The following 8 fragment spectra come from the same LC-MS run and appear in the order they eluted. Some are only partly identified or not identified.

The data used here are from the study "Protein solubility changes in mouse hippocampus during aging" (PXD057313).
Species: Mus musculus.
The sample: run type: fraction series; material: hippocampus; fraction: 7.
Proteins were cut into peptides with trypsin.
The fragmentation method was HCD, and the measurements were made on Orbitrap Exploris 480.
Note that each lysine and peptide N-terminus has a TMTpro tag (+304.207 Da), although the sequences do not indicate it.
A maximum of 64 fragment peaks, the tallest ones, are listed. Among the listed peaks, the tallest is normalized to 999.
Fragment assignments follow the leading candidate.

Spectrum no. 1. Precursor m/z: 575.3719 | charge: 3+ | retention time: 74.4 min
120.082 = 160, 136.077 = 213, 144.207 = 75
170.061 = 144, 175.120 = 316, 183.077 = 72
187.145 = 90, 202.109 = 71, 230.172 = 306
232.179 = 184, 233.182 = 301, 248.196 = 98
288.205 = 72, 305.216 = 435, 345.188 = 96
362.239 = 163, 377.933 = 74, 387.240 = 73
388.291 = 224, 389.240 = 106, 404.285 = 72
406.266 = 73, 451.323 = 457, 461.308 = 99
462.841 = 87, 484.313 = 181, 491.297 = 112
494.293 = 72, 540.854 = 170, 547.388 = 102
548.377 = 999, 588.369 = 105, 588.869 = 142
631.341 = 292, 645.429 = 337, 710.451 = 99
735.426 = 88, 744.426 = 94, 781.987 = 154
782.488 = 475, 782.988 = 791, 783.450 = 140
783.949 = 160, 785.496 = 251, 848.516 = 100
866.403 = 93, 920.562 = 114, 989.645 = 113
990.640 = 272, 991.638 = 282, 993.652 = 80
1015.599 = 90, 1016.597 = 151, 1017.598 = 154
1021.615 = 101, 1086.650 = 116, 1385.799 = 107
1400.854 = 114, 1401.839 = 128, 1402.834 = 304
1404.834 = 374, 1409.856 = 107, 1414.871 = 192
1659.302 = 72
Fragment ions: [(451.323, "y(1)"), (548.377, "y(2)"), (547.388, "y(4)++"), (362.239, "b(1)"), (631.341, "b(4)"), (744.426, "b(5)"), (588.869, "b(6)++"), (305.216, "whole tag")]
ID: GPGDLKPK - 80%

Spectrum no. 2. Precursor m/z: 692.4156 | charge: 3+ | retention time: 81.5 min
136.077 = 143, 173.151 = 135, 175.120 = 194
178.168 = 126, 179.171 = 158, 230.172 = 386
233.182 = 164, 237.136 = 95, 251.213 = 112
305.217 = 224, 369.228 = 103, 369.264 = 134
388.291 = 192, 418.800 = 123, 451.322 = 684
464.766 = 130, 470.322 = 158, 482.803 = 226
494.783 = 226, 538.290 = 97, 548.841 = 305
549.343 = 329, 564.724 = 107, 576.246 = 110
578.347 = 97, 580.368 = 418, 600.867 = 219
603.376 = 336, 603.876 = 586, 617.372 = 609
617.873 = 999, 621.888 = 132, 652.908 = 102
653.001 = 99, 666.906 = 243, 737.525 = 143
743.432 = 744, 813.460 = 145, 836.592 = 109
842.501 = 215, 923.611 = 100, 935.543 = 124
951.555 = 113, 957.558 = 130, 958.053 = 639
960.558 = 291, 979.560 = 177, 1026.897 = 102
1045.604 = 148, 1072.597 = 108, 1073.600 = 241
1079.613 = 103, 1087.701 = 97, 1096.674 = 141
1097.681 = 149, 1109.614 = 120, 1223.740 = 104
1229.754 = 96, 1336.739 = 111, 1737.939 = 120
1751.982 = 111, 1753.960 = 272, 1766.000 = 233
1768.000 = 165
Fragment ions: [(451.322, "y(1)"), (580.368, "y(2)"), (743.432, "y(3)"), (842.501, "y(4)"), (979.560, "y(5)"), (737.525, "b(1)"), (369.264, "b(1)++"), (836.592, "b(2)"), (418.800, "b(2)++"), (1096.674, "b(4)"), (548.841, "b(4)++"), (617.372, "b(5)++"), (666.906, "b(6)++"), (136.077, "Y immonium"), (305.217, "whole tag"), (549.343, "b(4)++ isotope"), (1097.681, "b(4) isotope")]
ID: KVMEHVYEK - 99%
Calculated monoisotopic mass: 2074.2067 Da
Bond coverage: 7 of 8

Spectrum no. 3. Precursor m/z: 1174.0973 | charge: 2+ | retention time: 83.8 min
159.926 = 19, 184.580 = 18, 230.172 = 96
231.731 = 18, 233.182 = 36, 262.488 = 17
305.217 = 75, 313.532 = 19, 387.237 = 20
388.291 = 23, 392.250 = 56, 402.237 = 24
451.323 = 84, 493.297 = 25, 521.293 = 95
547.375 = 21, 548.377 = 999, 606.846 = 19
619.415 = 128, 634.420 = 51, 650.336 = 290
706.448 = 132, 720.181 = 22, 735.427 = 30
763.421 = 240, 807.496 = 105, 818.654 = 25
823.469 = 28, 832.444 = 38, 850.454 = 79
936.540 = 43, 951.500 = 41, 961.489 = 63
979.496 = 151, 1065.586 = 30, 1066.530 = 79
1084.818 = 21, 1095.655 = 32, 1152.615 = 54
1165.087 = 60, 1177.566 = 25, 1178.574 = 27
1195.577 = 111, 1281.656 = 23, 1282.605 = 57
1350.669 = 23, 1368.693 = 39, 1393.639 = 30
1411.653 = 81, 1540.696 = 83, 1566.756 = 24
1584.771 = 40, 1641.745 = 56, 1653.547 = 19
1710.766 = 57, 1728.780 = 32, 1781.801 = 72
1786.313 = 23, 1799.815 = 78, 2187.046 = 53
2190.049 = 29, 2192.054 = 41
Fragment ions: [(451.323, "y(1)"), (548.377, "y(2)"), (619.415, "y(3)"), (706.448, "y(4)"), (807.496, "y(5)"), (936.540, "y(6)"), (1065.586, "y(7)"), (1152.615, "y(8)"), (1281.656, "y(9)"), (1368.693, "y(10)"), (1584.771, "y(12)"), (392.250, "b(1)"), (521.293, "b(2)"), (650.336, "b(3)"), (763.421, "b(4)"), (850.454, "b(5)"), (979.496, "b(6)"), (1066.530, "b(7)"), (1195.577, "b(8)"), (1282.605, "b(9)"), (1411.653, "b(10)"), (1540.696, "b(11)"), (1641.745, "b(12)"), (1728.780, "b(13)"), (1799.815, "b(14)"), (1566.756, "y(12)-H2O"), (832.444, "b(5)-H2O"), (961.489, "b(6)-H2O"), (1177.566, "b(8)-H2O"), (1393.639, "b(10)-H2O"), (1710.766, "b(13)-H2O"), (1781.801, "b(14)-H2O"), (493.297, "a(2)"), (735.427, "a(4)"), (951.500, "a(6)"), (1165.087, "parent-H2O++"), (305.217, "whole tag"), (1178.574, "b(8)-H2O isotope")]
ID: SEEISESESEETSAPK - 99%
Calculated monoisotopic mass: 2346.1571 Da
Bond coverage: 15 of 15

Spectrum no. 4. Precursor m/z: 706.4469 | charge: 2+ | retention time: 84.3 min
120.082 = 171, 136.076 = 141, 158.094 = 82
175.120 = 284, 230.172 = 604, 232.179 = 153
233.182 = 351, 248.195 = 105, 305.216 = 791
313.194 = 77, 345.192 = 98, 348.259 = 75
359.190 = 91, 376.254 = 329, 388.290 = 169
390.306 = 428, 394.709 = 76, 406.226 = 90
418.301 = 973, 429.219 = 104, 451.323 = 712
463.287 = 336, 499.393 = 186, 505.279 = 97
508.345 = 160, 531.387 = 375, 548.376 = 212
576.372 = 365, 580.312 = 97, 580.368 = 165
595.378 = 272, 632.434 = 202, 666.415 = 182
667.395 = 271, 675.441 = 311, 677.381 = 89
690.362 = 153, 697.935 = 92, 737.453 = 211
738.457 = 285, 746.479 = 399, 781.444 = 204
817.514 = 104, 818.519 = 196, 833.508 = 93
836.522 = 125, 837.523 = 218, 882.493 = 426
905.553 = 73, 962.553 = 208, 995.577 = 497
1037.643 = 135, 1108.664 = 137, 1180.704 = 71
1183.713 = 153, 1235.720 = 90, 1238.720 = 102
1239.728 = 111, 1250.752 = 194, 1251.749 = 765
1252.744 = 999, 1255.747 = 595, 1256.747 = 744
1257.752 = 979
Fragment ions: [(451.323, "y(1)"), (508.345, "y(2)"), (595.378, "y(3)"), (666.415, "y(4)"), (737.453, "y(5)"), (836.522, "y(6)"), (376.254, "b(1)"), (463.287, "b(2)"), (576.372, "b(3)"), (675.441, "b(4)"), (746.479, "b(5)"), (817.514, "b(6)"), (818.519, "y(6)-H2O"), (348.259, "a(1)"), (548.376, "a(3)"), (697.935, "parent-NH3++"), (305.216, "whole tag")]
ID: ASIVAASGK - 98%
Calculated monoisotopic mass: 1410.8692 Da
Bond coverage: 8 of 8

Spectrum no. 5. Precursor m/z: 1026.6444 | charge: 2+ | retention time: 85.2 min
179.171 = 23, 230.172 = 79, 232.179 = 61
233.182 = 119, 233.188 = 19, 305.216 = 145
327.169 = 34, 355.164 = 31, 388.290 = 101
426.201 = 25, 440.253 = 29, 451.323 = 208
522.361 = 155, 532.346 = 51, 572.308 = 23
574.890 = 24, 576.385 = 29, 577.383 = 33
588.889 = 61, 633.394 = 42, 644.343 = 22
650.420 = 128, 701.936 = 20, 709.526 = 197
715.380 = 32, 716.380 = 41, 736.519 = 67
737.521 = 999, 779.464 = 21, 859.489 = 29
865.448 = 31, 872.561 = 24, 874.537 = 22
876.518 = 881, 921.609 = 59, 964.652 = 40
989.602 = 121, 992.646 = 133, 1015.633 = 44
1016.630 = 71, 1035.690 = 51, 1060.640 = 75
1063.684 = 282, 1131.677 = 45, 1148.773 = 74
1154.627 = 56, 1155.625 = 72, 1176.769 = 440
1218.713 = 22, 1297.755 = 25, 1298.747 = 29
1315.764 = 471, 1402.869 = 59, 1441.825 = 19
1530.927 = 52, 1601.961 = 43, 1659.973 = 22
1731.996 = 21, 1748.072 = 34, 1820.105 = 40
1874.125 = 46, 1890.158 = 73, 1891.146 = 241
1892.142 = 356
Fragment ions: [(451.323, "y(1)"), (522.361, "y(2)"), (650.420, "y(3)"), (779.464, "y(4)"), (876.518, "y(5)"), (989.602, "y(6)"), (1060.640, "y(7)"), (1131.677, "y(8)"), (1218.713, "y(9)"), (1315.764, "y(10)"), (737.521, "b(1)"), (921.609, "b(3)"), (992.646, "b(4)"), (1063.684, "b(5)"), (532.346, "b(5)++"), (1176.769, "b(6)"), (588.889, "b(6)++"), (1402.869, "b(8)"), (701.936, "b(8)++"), (1530.927, "b(9)"), (1601.961, "b(10)"), (633.394, "y(3)-NH3"), (859.489, "y(5)-NH3"), (1297.755, "y(10)-H2O"), (1298.747, "y(10)-NH3"), (709.526, "a(1)"), (964.652, "a(4)"), (1035.690, "a(5)"), (1148.773, "a(6)"), (327.169, "int PSAA"), (355.164, "int PEQ"), (426.201, "int PEQA"), (440.253, "int PSAAL"), (305.216, "whole tag")]
ID: KPSAALPEQAK - 99%
Calculated monoisotopic mass: 2051.2561 Da
Bond coverage: 10 of 10

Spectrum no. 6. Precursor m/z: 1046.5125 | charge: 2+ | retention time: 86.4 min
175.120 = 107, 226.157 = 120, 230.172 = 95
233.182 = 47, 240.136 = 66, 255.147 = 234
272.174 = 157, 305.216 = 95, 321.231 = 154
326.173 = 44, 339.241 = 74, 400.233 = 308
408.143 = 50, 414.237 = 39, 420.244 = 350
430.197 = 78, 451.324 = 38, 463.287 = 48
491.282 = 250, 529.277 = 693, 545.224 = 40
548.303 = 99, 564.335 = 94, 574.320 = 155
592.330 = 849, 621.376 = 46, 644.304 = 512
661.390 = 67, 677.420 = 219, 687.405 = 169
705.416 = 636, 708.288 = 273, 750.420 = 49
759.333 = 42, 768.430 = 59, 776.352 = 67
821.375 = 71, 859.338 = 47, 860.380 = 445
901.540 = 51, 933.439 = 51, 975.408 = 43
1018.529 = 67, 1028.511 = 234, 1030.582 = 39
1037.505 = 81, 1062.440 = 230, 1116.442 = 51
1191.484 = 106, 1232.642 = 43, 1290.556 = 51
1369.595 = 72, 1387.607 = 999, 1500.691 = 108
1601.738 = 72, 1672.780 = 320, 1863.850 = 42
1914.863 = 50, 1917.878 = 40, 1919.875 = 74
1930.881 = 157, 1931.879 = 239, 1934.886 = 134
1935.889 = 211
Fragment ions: [(175.120, "y(1)"), (272.174, "y(2)"), (400.233, "y(4)"), (529.277, "y(5)"), (644.304, "y(6)"), (759.333, "y(7)"), (860.380, "y(8)"), (975.408, "y(9)"), (1062.440, "y(10)"), (1191.484, "y(11)"), (1290.556, "y(12)"), (1387.607, "y(13)"), (1500.691, "y(14)"), (1601.738, "y(15)"), (1672.780, "y(16)"), (420.244, "b(1)"), (491.282, "b(2)"), (592.330, "b(3)"), (705.416, "b(4)"), (901.540, "b(6)"), (1030.582, "b(7)"), (1232.642, "b(9)"), (255.147, "y(2)-NH3"), (1369.595, "y(13)-H2O"), (574.320, "b(3)-H2O"), (687.405, "b(4)-H2O"), (463.287, "a(2)"), (564.335, "a(3)"), (677.420, "a(4)"), (1037.505, "parent-H2O++"), (326.173, "int PVE"), (305.216, "whole tag")]
ID: DATIPVESDTDDEGAPR - 99%
Calculated monoisotopic mass: 2090.9929 Da
Bond coverage: 15 of 16

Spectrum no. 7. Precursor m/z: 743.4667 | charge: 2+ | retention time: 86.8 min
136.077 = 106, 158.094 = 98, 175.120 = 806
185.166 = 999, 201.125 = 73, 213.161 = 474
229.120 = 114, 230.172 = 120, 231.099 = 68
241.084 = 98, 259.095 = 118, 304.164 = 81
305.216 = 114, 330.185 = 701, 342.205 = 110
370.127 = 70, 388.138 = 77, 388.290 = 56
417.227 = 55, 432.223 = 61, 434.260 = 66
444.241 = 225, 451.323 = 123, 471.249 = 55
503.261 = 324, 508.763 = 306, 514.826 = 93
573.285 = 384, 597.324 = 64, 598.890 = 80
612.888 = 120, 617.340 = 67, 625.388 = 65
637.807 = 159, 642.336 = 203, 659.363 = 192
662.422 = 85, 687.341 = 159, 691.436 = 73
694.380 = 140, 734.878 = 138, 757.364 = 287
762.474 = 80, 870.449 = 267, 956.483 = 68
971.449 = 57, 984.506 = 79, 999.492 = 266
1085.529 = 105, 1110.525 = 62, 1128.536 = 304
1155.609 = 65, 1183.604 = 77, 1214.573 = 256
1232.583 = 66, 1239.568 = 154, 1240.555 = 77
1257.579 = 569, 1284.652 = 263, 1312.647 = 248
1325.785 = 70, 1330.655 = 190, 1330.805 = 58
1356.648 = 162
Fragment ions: [(451.323, "y(1)"), (625.388, "y(3)"), (691.436, "b(4)"), (762.474, "b(5)"), (305.216, "whole tag")]
ID: TTLAAVSSK - 90%
Calculated monoisotopic mass: 1484.9059 Da
Bond coverage: 4 of 8

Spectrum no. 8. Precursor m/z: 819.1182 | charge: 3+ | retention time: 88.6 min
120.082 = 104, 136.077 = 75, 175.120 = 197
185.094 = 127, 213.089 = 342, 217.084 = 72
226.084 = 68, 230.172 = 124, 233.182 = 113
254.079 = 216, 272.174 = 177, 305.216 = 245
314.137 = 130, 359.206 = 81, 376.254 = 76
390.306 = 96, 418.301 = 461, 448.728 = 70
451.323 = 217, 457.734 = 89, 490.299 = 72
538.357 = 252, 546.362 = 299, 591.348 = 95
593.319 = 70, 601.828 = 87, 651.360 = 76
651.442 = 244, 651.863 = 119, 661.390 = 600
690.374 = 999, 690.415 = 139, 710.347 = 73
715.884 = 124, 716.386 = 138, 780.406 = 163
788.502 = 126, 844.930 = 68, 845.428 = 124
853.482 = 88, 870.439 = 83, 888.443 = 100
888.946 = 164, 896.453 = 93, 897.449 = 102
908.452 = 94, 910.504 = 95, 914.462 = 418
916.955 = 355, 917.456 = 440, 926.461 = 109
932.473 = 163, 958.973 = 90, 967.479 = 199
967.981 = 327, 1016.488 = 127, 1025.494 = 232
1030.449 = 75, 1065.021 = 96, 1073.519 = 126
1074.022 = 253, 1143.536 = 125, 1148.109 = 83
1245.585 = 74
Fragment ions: [(451.323, "y(1)"), (538.357, "y(2)"), (651.442, "y(3)"), (788.502, "y(4)"), (376.254, "b(1)"), (490.299, "b(2)"), (591.348, "b(3)"), (690.415, "b(4)"), (853.482, "b(5)"), (910.504, "b(6)"), (120.082, "F immonium"), (136.077, "Y immonium"), (305.216, "whole tag")]
ID: ANTVYGLGFSSEHHLSK - 90%
Calculated monoisotopic mass: 2454.3153 Da
Bond coverage: 10 of 16